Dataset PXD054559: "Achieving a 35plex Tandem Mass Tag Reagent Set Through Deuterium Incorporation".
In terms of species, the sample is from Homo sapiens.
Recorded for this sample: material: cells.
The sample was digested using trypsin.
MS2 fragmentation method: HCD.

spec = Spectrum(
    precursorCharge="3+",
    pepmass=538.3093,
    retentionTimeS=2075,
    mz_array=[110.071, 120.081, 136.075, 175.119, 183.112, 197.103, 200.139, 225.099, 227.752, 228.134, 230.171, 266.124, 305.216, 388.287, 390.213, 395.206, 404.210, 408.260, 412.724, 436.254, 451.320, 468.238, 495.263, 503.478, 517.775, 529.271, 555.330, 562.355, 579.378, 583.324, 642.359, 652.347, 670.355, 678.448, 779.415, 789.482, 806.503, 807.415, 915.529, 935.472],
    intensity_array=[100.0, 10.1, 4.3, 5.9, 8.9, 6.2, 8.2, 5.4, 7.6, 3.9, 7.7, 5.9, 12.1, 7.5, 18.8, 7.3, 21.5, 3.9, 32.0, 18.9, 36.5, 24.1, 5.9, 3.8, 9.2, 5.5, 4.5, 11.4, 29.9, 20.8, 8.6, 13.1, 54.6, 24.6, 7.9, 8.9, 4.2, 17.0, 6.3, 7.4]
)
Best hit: (tmtpro)-MFSHQVQK(tmtpro) (confident, 99%)
Modified residues: a TMTpro tag on the N-terminus and a TMTpro tag on K8
Calculated monoisotopic mass: 1611.9052 Da
Intensity explained: 81%
Bonds covered: 7 of 7
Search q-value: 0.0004
Source protein: TRPM8 channel-associated factor 1 (TCAF1, Q9Y4C2)
Location: 872-879
Taxon: Homo sapiens
Measured neutral mass: 1611.906 Da
Order not shown by the fragments: none
Fragment annotation: 451.320: y1, 579.378: y2, 678.448: y3, 806.503: y4, 436.254: b1, 583.324: b2, 670.355: b3, 807.415: b4, 404.210: b4++, 935.472: b5, 468.238: b5++, 517.775: b6++, 562.355: y2-NH3, 789.482: y4-NH3, 652.347: b3-H2O, 395.206: b4-H2O++, 408.260: a1, 555.330: a2, 642.359: a3, 779.415: a4, 197.103: internal SH-CO, 200.139: internal QV-CO, 225.099: internal SH, 228.134: internal QV, 266.124: internal HQ, 110.071: Imm-H, 120.081: Imm-F, 305.216: tag ion